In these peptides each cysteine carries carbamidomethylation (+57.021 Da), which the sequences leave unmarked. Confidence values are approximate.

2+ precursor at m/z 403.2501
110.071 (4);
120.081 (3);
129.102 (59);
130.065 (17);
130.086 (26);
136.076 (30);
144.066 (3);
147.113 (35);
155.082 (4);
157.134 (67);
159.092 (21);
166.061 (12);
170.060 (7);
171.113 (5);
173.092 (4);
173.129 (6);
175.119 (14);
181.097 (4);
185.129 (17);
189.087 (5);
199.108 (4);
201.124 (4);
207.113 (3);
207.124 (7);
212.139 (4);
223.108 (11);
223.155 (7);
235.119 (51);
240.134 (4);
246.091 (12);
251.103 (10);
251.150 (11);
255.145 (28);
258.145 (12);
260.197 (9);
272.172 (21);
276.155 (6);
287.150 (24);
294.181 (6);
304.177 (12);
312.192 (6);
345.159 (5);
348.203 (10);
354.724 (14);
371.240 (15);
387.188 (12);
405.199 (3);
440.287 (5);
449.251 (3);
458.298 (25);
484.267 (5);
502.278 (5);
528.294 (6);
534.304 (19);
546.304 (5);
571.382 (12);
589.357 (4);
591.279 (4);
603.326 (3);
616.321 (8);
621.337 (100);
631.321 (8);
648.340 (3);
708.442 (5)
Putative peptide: PHLPTIK (98%)
Chemical formula: C38H64N10O9
Theoretical neutral mass: 804.4858 Da
Explained intensity: 33%
Cleavages seen: 5 of 6
Organism: Sulfurospirillum multivorans
Cleavage: one end was not made by the enzyme
Residues whose order the peaks leave open: P4-T5
Peak annotations: 110.07 is imm. H; 129.10 is y1-H2O; 130.09 is y1-NH3; 147.11 is y1; 207.12 is a2; 235.12 is b2; 260.20 is y2; 294.18 is int. LPT-H2O; 312.19 is int. LPT; 348.20 is b3; 354.72 is y6^2; 440.29 is y4-H2O; 449.25 is int. HLPT; 458.30 is y4; 528.29 is b5-H2O; 546.30 is b5; 571.38 is y5; 708.44 is y6

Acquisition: The study's record names Sulfurospirillum multivorans and Sulfurospirillum cavolei NBRC 109482. Recorded for this sample: material: cells; extract: crude extract, short SDS gel cleanup. Proteins were proteolysed with trypsin. Setup: Orbitrap Fusion, HCD.